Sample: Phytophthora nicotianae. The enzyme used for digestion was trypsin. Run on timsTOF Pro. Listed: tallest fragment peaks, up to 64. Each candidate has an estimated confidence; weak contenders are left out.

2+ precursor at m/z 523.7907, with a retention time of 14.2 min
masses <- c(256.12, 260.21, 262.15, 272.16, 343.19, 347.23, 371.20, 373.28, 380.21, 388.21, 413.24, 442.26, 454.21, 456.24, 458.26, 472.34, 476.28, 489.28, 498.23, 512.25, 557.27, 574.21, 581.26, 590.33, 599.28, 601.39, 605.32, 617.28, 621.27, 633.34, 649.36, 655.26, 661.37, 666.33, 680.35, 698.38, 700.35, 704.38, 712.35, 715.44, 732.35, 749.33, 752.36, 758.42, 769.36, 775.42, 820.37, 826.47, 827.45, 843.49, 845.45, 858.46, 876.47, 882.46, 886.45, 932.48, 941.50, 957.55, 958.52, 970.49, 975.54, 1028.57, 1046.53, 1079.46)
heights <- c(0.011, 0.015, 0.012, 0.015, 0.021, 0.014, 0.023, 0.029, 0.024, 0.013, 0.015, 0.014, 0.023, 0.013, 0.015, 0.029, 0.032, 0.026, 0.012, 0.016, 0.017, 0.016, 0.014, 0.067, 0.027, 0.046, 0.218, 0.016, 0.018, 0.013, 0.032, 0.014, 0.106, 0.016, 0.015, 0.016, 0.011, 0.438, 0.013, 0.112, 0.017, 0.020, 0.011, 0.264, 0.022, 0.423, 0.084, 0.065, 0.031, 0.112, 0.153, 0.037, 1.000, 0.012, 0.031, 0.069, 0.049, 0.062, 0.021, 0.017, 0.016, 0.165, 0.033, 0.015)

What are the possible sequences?
AVTAVEESIK
Estimated probability: 99%
Not ruled out: n/a

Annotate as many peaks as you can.
b3 at 272.16, y3 at 347.23, y7²⁺ at 388.21, y4 at 476.28, y5 at 605.32, y6 at 704.38, y7 at 775.42, y8-H2O at 858.46, y8 at 876.47, b9-H2O at 882.46, y9-NH3 at 958.52, y9 at 975.54
Another precursor seems to contribute: LSSPATLNSR/2 at m/z 523.29, with y2 at 262.15, b5 at 456.24, y4 at 489.28, y5 at 590.33, y6 at 661.37, y7 at 758.42, y8 at 845.45, y9 at 932.48